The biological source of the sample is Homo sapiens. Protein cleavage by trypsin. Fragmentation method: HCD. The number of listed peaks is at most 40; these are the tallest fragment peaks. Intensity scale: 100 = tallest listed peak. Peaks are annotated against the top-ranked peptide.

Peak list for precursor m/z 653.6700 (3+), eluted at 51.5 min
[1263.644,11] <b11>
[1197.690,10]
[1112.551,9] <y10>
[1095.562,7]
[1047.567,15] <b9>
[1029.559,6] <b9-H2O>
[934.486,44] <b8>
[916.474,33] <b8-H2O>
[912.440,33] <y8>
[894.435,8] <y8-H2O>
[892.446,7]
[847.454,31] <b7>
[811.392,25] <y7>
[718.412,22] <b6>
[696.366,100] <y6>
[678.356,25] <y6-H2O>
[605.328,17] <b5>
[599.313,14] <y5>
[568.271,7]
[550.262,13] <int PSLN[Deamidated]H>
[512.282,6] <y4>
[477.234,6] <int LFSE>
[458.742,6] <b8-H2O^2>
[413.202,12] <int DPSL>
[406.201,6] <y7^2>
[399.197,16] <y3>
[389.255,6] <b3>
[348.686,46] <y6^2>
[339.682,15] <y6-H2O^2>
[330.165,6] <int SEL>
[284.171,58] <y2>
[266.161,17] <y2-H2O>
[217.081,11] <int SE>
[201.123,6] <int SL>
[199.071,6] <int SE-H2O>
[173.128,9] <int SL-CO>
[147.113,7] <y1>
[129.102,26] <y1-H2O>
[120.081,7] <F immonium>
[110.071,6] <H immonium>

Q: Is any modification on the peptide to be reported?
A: Yes. Modification list: deamidation on N15.

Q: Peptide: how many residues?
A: Residues: 17.

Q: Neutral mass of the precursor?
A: It comes to 1957.988 Da, via (m/z − 1.00728) × 3.

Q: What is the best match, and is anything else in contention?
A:
#1 KLFSELESLTDPSLN[Deamidated]HK (confidence 0.99)

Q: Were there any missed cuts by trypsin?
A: Missed cleavages: 1; C-terminal to K1.

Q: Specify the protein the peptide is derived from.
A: Rap guanine nucleotide exchange factor 5 (RAPGEF5, Q92565), residues 464 to 480.

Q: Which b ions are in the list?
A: b3, b5, b6, b7, b8, b9 and b11.

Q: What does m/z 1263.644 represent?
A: mz=1263.644; ion=b11; description=the first 11 residues (KLFSELESLTD), charge 1+